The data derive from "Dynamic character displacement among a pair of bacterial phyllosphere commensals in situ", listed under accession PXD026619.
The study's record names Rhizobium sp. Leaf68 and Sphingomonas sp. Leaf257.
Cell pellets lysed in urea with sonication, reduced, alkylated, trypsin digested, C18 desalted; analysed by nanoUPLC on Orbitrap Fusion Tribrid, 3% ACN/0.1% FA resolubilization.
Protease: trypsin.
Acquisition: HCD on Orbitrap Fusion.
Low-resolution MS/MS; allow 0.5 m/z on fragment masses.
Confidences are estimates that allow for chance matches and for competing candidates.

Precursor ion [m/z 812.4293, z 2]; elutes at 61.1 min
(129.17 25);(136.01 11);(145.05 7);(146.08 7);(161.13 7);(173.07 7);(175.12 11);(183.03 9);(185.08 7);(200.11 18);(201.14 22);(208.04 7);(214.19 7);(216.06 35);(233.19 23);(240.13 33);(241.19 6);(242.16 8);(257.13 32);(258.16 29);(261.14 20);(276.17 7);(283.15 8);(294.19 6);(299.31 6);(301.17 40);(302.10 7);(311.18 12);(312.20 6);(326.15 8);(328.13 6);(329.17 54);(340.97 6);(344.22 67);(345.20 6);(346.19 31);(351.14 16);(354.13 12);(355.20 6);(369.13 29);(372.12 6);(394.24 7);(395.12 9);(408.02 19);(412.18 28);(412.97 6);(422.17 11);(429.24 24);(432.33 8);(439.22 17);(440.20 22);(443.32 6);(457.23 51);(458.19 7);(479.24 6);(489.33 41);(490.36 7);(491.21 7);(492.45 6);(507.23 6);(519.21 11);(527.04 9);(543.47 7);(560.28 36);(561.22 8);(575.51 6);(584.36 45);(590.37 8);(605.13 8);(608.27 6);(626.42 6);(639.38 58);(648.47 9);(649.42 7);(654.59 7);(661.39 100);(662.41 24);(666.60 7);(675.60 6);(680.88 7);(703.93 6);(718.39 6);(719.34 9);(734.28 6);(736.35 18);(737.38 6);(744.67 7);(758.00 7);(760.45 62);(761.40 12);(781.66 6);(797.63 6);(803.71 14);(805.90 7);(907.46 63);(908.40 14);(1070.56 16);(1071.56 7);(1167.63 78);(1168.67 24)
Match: LSGAQPYFVTAGGVTR, probability 99%
Precursor mass error: +1.5 ppm
Backbone bonds with an ion: 12 of 15
Protein match: SPOR domain-containing protein (N4G62_11335, A0ABU5LRP9)
Order not fixed by the main ion series: L1-S2, G3-A4, G13-V14
Interpreted peaks: imm(Y) (136.01) | a2 (173.07) | y1 (175.12) | b2-H2O (183.03) | b2 (201.14) | b3-H2O (240.13) | y2 (276.17) | a4 (301.17) | b4-H2O (311.18) | b4 (329.17) | a5 (429.24) | y4 (432.33) | b5-H2O (439.22) | b5-NH3 (440.20) | b5 (457.23) | b5 13C (458.19) | y5 (489.33) | y5 13C (490.36) | y6 (560.28) | y6 13C (561.22) | y11++ (584.36) | y12++ (648.47) | y7 (661.39) | y7 13C (662.41) | y8 (760.45) | y8 13C (761.40) | parent-H2O++ (803.71) | y9 (907.46) | y9 13C (908.40) | y10 (1070.56) | y10 13C (1071.56) | y11 (1167.63) | y11 13C (1168.67)